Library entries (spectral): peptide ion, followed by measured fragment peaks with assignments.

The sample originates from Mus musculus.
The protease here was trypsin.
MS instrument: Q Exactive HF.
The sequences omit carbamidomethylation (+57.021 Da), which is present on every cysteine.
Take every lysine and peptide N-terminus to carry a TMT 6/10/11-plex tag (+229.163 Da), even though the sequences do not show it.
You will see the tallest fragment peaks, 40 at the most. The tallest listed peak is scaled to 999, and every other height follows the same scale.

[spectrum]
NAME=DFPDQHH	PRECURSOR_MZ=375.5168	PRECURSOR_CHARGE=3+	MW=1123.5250
• 102.056/31
• 110.072/664 immonium H
• 120.081/439 immonium F
• 156.077/364 y1
• 169.134/78
• 175.119/43
• 188.160/27
• 202.588/44 y3-17^2
• 213.087/34 internal-PD
• 219.655/41
• 220.120/50
• 221.104/49
• 229.166/27
• 230.171/414 tag ion
• 248.115/59
• 249.098/84
• 266.125/27 internal-QH
• 267.110/43
• 273.213/209
• 275.126/157 y2-18
• 293.136/28 y2
• 301.244/43
• 329.239/83
• 341.146/30 internal-PDQ
• 344.194/41
• 345.197/999 b1
• 346.115/35
• 363.141/53
• 367.230/36
• 381.152/58 internal-DQH
• 404.167/34 y3-17
• 412.277/27
• 433.298/88
• 464.272/296 a2
• 466.300/49
• 492.266/264 b2
• 530.351/37
• 536.221/29 y4
• 583.305/71
• 704.347/30 b4
Certainty: very strong, 99%

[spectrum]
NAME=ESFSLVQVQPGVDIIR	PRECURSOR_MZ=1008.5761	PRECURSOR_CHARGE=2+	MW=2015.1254
• 120.081/161 immonium F
• 155.082/116 internal-PG
• 175.119/654 y1
• 228.134/136 internal-VQ
• 230.170/999 tag ion
• 271.177/114 y2-17
• 288.203/125 y2
• 331.218/345 a1
• 359.213/490 b1
• 369.177/442 internal-PGVD
• 376.276/294
• 401.287/749 y3
• 418.250/140 a2
• 446.245/409 b2
• 480.208/119
• 482.262/167 internal-PGVDI
• 505.319/113
• 565.319/248 a3
• 593.315/294 b3
• 652.351/171 a4
• 662.335/169 b4-18
• 680.346/723 b4
• 752.432/112 y7-17
• 765.435/261 a5
• 769.458/403 y7
• 775.418/124 b5-18
• 793.430/634 b5
• 880.494/127 y8-17
• 892.499/486 b6
• 973.556/143
• 996.586/133 y9
• 1020.558/406 b7
• 1119.627/126 b8
• 1124.644/148 y10
• 1223.712/155 y11
• 1423.829/109 y13
• 1424.833/122 y13 isotope
• 1658.934/134
• 1859.010/132
• 1860.015/181
Certainty: very strong, 99%

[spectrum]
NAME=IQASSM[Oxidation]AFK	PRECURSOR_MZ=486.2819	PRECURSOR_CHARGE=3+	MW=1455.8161
• 110.072/223
• 120.081/367 immonium F
• 125.071/48
• 136.076/59
• 153.066/104
• 154.050/72
• 171.077/60
• 175.119/51
• 176.160/58
• 188.160/67
• 196.109/49
• 222.163/78
• 230.170/999 tag ion
• 236.160/134
• 271.679/46
• 273.212/49
• 315.260/270 a1
• 340.700/84
• 343.255/538 b1
• 344.214/90
• 358.229/77
• 360.281/174
• 376.276/918 y1
• 429.303/89
• 443.318/56 a2
• 447.314/70
• 457.297/61
• 471.314/781 b2
• 514.356/131 a3
• 523.345/592 y2
• 542.351/468 b3
• 594.382/428 y3
• 601.388/90 a4
• 604.367/75
• 611.373/156 b4-18
• 629.383/265 b4
• 680.394/75
• 688.420/91 a5
• 698.404/393 b5-18
• 716.415/190 b5
Certainty: very strong, 99%

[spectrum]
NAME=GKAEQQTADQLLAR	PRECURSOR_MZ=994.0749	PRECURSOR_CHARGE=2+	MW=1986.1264
• 112.087/59 immonium R-17
• 158.093/83 y1-17
• 175.119/473 y1
• 188.160/60
• 229.130/83 y2-17
• 230.170/546 tag ion
• 246.156/77 y2
• 342.213/67 y3-17
• 472.324/63 y4
• 550.827/111
• 582.373/104
• 583.357/101 y5-17
• 600.384/999 y5
• 601.852/62
• 616.456/139 a2
• 636.871/74 b8^2
• 644.451/176 b2
• 687.493/79 a3
• 694.384/527 b9^2
• 702.897/133
• 715.411/72 y6
• 715.488/101 b3
• 744.416/111
• 749.903/61 b10-17^2
• 758.413/371 b10^2
• 814.955/80 b11^2
• 815.460/116 b11^2 isotope
• 816.538/76 a4
• 844.532/182 b4
• 887.495/62 y8
• 972.587/103 b5
• 985.566/93 precursor-17^2
• 1100.648/93 b6
• 1143.612/98 y10
• 1343.695/107 y12
• 1387.760/245 b9
• 1758.981/62
• 1812.990/68
• 1829.012/115
• 1830.012/306
Certainty: very strong, 99%